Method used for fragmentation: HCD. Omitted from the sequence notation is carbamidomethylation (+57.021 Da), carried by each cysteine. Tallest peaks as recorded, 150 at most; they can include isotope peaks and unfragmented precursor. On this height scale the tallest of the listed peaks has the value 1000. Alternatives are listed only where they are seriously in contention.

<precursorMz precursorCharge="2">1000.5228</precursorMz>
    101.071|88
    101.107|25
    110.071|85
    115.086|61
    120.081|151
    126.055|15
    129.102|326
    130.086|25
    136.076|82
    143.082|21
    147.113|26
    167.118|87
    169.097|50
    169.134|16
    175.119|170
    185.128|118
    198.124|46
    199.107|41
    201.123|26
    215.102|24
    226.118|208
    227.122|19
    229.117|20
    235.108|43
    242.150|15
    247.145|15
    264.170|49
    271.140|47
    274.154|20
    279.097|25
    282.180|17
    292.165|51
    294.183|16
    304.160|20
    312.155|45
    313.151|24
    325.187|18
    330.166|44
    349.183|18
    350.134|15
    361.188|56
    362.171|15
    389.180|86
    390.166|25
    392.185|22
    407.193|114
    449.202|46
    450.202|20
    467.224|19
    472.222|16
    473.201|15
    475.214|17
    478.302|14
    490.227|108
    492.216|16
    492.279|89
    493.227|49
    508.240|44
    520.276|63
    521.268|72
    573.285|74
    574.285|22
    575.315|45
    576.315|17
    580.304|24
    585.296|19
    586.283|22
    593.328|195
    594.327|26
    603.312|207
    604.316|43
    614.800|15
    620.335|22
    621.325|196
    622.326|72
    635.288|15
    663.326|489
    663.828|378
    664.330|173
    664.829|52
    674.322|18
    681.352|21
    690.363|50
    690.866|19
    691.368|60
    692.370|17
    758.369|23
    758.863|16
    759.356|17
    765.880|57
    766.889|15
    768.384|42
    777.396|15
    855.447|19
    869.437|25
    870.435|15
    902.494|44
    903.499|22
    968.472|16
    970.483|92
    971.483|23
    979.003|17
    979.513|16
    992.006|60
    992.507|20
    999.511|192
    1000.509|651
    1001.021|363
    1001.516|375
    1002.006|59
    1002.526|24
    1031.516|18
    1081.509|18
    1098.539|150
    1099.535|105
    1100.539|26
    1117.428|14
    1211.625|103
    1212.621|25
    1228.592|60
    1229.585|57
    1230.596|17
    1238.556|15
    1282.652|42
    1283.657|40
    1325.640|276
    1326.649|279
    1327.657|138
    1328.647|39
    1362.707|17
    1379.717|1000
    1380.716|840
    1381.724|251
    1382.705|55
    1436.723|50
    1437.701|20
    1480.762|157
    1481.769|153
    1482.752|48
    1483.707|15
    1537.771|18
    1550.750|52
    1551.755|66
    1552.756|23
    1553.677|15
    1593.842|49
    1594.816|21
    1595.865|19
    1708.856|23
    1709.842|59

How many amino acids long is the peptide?
The peptide is 17 residues long.

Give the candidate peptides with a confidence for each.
{"KYDLTPAIQTTSTLYER": "99%"}

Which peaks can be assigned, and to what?
- immonium Q, 101.07
- a1, 101.11
- immonium Y, 136.08
- PA internal, 169.10
- y1, 175.12
- AI internal, 185.13
- TP internal, 199.11
- DL-CO internal, 201.12
- DL internal, 229.12
- IQ internal, 242.15
- a2, 264.17
- b2-H2O, 274.15
- YD internal, 279.10
- PAI internal, 282.18
- b2, 292.17
- y2, 304.16
- DLT-H2O internal, 312.16
- DLT internal, 330.17
- b3-H2O, 389.18
- b3-NH3, 390.17
- b3, 407.19
- y3, 467.22
- a4, 492.28
- YDLT internal, 493.23
- b4, 520.28
- y4, 580.30
- a5, 593.33
- a5 isotope, 594.33
- b5-H2O, 603.31
- b5-H2O isotope, 604.32
- b5, 621.33
- b5 isotope, 622.33
- y5, 681.35
- y12(2+), 690.36
- y12(2+) isotope, 690.87
- y6, 768.38
- y7, 869.44
- y7 isotope, 870.44
- b8, 902.49
- b8 isotope, 903.50
- y8, 970.48
- y8 isotope, 971.48
- prec-NH3(2+), 992.01
- prec-NH3(2+) isotope, 992.51
- y9-NH3, 1081.51
- y9, 1098.54
- y9 isotope, 1099.54
- y9 2nd isotope, 1100.54
- y10, 1211.63
- y10 isotope, 1212.62
- y11, 1282.65
- y11 isotope, 1283.66
- y12, 1379.72
- y12 isotope, 1380.72
- y12 2nd isotope, 1381.72
- y13, 1480.76
- y13 isotope, 1481.77
- y14, 1593.84
- y15, 1708.86